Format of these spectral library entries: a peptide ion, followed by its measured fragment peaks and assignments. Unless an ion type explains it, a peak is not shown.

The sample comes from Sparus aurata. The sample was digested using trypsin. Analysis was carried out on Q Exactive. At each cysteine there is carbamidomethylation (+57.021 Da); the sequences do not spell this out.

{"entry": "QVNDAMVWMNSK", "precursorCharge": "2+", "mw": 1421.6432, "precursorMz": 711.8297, "peaks": [[101.071, 3066, "a1"], [104.053, 2676, "immonium M"], [129.102, 6851, "y1-18"], [130.086, 3772, "y1-17"], [147.112, 7119, "y1"], [159.091, 2388, "immonium W"], [200.139, 10000, "a2"], [210.123, 2003, "b2-18"], [228.133, 3303, "b2"], [230.076, 2454, "ND internal"], [234.144, 2944, "y2"], [301.113, 2297, "NDA internal"], [325.149, 2014, "b3-17"], [348.186, 4797, "y3"], [440.175, 6558, "b4-17"], [479.226, 5166, "y4"], [511.212, 4219, "b5-17"], [665.305, 8325, "y5"], [702.820, 3276, "parent-18(2+)"], [764.372, 4038, "y6"], [895.412, 3464, "y7"], [966.449, 2622, "y8"], [1195.521, 3420, "y10"]]}
Probability correct: 99%

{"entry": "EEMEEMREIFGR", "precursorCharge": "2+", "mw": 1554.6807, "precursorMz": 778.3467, "peaks": [[112.087, 1755, "immonium R-17"], [120.080, 6900, "immonium F"], [158.092, 1722, "y1-17"], [175.118, 6862, "y1"], [215.138, 4801, "EI-28 internal"], [231.096, 2894, "a2"], [243.132, 1377, "EI internal"], [259.091, 3615, "b2"], [261.089, 1380, "EM internal"], [372.121, 1713, "b3-18"], [379.208, 1516, "y3"], [454.739, 3745, "y7(2+)"], [492.291, 2757, "y4"], [519.258, 1698, "y8(2+)"], [621.332, 1395, "y5"], [649.301, 5047, "y10(2+)"], [713.822, 2330, "y11(2+)"], [769.338, 10000, "parent-18(2+)"], [1020.486, 1996, "y8-17"], [1149.539, 1640, "y9-17"]]}
Probability correct: 99%